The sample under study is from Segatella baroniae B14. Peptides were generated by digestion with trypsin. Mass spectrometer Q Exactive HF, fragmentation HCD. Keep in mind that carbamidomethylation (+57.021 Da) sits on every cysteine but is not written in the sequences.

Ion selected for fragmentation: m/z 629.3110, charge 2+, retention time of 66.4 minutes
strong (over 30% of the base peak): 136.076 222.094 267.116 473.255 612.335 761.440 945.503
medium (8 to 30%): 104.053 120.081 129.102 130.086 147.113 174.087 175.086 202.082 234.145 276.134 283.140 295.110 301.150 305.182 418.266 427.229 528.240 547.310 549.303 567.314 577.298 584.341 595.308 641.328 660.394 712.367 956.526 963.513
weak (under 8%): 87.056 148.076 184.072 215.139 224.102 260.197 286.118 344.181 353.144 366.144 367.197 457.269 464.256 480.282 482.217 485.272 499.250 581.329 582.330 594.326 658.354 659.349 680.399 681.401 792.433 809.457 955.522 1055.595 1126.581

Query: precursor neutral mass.
Using (m/z − 1.00728) × 2, the mass is 1256.607 Da.

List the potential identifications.
1) MYW(+15.99)TLELASK, probability 99%

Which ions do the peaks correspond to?
a2 267.116, y8-H2O++ 473.255, imm(Y) 136.076, y8-H2O 945.503, y7 761.440, imm(M) 104.053, y1-H2O 129.102, y1 147.113, y8 963.513, y2 234.145, y6 660.394, y4 418.266, y3 305.182, y5 547.310, b2 295.110, y1-NH3 130.086, y9 1126.581, int(TLE) 344.181, int(YW(+15.99)) 366.144, int(TL) 215.139, int(TLEL) 457.269
Probable second peptide in the scan: NSVFQVTLGYK, charge 2, m/z 628.34; its peaks: b2 202.082, b3 301.150, y3 367.197, y4 480.282, y5 581.329, y6 680.399, y8 955.522